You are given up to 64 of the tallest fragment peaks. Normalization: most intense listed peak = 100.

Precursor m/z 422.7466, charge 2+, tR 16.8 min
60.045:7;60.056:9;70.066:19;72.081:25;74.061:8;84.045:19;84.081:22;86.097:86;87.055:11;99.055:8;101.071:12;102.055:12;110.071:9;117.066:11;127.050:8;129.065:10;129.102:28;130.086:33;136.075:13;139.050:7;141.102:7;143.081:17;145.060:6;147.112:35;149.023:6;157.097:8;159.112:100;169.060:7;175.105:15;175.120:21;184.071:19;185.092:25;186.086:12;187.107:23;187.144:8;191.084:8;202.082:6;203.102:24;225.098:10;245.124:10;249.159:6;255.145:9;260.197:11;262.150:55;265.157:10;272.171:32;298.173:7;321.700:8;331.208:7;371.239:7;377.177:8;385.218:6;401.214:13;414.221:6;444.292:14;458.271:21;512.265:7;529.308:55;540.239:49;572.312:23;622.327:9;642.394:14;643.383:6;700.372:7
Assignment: TTLPERK
Conf.: 70%
Other contenders: other (30%)
Neutral mass: 843.479 Da
Fragment ions:
  70.066 immonium P
  74.061 a1
  84.045 immonium E-H2O
  84.081 immonium K-NH3
  86.097 immonium L/I
  102.055 immonium E
  129.102 y1-H2O
  130.086 y1-NH3
  147.112 y1
  175.105 a2
  185.092 b2-H2O
  203.102 b2
  265.157 y4++
  298.173 b3-H2O
  321.700 y5++
  529.308 y4
  642.394 y5
Apparently also in the isolation window: GSGANSVPR [z=2] - b2 145.060, y1 175.120, b3 202.082, y2 272.171, y3 371.239, y4 458.271, y5 572.312, y7 700.372

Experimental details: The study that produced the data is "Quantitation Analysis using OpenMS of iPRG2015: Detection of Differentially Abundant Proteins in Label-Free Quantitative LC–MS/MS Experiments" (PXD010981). The material is from Saccharomyces cerevisiae. Enzymatic digestion was performed using trypsin. Instrument: Q Exactive (fragmentation by HCD).